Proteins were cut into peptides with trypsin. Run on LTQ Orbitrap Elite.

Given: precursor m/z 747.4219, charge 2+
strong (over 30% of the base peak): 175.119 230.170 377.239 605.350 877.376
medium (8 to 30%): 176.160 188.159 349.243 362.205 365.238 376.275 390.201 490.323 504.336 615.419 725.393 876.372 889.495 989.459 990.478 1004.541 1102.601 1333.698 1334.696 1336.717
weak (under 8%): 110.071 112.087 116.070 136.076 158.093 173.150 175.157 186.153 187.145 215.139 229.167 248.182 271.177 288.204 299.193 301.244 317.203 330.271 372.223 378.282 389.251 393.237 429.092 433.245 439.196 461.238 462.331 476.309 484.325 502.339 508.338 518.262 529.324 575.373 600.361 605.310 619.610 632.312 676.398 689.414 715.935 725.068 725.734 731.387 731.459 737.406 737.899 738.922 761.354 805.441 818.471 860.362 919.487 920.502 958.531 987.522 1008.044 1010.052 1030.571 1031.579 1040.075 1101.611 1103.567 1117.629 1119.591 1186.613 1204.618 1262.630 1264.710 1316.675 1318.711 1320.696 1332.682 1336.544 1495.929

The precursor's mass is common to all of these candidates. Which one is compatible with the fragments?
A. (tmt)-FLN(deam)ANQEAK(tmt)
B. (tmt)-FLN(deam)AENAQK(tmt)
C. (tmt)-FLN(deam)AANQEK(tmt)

B fits best.

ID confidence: fairly high
Marked peaks: 230.170 = whole tag | 349.243 = a1 | 376.275 = y1 | 377.239 = b1 | 462.331 = a2 | 490.323 = b2 | 504.336 = y2 | 575.373 = y3 | 605.350 = b3 | 676.398 = b4 | 689.414 = y4 | 738.922 = parent-17^2+ | 805.441 = b5 | 818.471 = y5 | 889.495 = y6 | 919.487 = b6 | 1004.541 = y7